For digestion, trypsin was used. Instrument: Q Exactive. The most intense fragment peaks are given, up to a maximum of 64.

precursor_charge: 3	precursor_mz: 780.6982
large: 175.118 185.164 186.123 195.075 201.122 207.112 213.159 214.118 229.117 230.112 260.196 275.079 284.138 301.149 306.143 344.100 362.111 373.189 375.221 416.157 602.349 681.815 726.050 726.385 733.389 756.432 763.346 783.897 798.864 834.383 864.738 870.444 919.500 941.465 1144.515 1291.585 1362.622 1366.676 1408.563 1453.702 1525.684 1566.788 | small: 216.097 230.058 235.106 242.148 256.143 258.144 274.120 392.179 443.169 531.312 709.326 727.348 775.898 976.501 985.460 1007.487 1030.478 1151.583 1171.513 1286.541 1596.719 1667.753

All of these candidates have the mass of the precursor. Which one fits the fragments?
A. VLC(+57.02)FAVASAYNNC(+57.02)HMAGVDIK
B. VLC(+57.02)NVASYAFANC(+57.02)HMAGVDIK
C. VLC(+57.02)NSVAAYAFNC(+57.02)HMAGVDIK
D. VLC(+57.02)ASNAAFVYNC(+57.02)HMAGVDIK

C = VLC(+57.02)NSVAAYAFNC(+57.02)HMAGVDIK. b and y ions matched in the spectrum: 10 for A, 14 for B, 19 for C and 10 for D.

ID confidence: 90%
Peak annotations:
a(2) 185.164
b(2) 213.159
int. VAA 242.148
int. SVA 258.144
y(2) 260.196
int. NSV 301.149
int. AAY 306.143
int. C(+57.02)NS-H2O 344.100
int. C(+57.02)NS 362.111
b(3) 373.189
y(3) 375.221
y(5) 531.312
y(6) 602.349
y(12)^2+ 681.815
y(7) 733.389
y(13)^2+ 763.346
y(14)^2+ 798.864
y(15)^2+ 834.383
y(8) 870.444
y(9) 1030.478
y(10) 1144.515
y(11) 1291.585
y(12) 1362.622
y(13) 1525.684
y(14) 1596.719
y(15) 1667.753